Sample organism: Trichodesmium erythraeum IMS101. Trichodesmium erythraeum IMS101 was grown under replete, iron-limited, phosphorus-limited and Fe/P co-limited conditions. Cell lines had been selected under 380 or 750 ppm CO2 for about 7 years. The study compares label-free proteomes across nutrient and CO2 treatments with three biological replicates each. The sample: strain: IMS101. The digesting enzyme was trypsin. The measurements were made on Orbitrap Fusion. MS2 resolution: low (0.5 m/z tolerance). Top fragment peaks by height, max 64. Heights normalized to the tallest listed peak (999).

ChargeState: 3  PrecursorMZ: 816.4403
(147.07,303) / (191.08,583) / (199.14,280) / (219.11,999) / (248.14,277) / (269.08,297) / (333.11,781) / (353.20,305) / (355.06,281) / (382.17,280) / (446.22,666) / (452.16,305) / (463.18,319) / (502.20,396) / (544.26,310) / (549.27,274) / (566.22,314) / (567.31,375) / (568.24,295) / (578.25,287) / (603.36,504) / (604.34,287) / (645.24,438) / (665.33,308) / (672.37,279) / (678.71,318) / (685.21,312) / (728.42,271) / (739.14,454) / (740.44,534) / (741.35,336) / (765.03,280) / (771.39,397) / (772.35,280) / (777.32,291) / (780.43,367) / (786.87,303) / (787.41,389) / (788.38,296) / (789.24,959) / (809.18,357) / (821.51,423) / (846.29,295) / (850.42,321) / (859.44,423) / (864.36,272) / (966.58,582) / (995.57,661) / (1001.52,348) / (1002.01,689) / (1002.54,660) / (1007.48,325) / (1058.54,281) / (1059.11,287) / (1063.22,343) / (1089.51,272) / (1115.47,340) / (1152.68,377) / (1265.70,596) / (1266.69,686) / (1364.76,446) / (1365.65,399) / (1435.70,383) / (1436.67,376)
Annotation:
147.07: y(1) +K
502.20: y(4) +ELL
603.36: y(5) +T
740.44: y(6) +H
995.57: y(9) +AAL
1265.70: y(12) +NGV
1364.76: y(13) +V
1435.70: y(14) +A
787.41: y(15) 2+ +H
859.44: y(17) 2+ +GS
1002.01: y(20) 2+ +ATI
1058.54: y(21) 2+ +L
1115.47: y(22) 2+ +N
219.11: b(2) +M[Oxidation]A
333.11: b(3) +N
446.22: b(4) +L
771.39: b(8)-NH3
191.08: a(2)
1365.65: y(13) isotope
1436.67: y(14) isotope
Likeliest peptide: M[Oxidation]ANLATIGSHAVNGVAALHTELLK
Estimated probability: 99%
Modifications: oxidation on M1
Formula: C106H179N31O33S
Theoretical neutral mass: 2446.3002 Da
Bonds covered: 13 of 23
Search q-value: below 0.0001
Species: Trichodesmium erythraeum